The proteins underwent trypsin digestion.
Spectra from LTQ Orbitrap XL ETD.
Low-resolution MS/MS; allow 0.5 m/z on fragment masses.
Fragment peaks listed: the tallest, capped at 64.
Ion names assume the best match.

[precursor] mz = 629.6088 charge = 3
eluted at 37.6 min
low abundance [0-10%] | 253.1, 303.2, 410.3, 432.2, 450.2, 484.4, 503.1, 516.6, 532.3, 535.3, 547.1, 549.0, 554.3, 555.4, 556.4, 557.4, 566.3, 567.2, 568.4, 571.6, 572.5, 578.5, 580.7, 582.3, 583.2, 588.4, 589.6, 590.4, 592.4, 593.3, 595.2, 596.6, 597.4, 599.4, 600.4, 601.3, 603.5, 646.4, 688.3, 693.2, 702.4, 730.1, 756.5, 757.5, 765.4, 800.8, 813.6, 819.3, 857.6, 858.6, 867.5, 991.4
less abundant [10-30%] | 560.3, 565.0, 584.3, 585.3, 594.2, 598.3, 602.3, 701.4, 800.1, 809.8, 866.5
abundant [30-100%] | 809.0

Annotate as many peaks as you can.
253.1: b2-18
303.2: y2
432.2: y3
560.3: y4
565.0: y9^2
600.4: b10^2
646.4: b5
688.3: y5
701.4: y11^2
756.5: y12-18^2
765.4: y12^2
800.1: y13-18^2
809.0: y13^2
819.3: y6
866.5: y14^2
991.4: y8

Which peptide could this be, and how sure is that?
[Acetyl]-LDSQC[Carbamidomethyl]LHGDMQQEQR (0.85)

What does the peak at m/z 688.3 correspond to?
m/z 688.3: y5, the last 5 residues (QQEQR), charge 1+.

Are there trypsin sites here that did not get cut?
No site was missed.

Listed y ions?
y2, y3, y4, y5, y6, y8, y9, y11, y12, y13 and y14.